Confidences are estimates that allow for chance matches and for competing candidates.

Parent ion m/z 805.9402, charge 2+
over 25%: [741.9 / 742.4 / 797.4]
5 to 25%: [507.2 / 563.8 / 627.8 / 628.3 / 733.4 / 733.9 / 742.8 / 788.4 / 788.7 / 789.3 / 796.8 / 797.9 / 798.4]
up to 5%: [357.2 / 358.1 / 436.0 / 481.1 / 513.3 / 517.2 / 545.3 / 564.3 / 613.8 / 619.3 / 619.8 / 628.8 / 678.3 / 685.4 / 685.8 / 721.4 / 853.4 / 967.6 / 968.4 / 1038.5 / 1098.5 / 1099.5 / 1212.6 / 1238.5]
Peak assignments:
513.3,y4
1098.5,b10
967.6,y8-NH3
1038.5,y9-NH3
627.8,y11^2 or b11^2
797.4,p-H2O^2
797.9,p-NH3^2
968.4,y8-NH3 13C
1099.5,b10 13C
Candidate peptides:
  VQEAQANNSRRPIK [0.90]
Mods: none
Formula: C66H115N25O22
Monoisotopic mass: 1609.8649 Da
Mass error: +0.6 ppm
Backbone bonds with an ion: 1 of 13
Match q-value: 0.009
Observed mass: 1609.866 Da

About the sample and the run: Sample origin: Acidithiobacillus caldus. Digestion: trypsin. Acquisition was done on LTQ Orbitrap Elite. Fragments were measured at unit resolution, so match them within 0.5 m/z.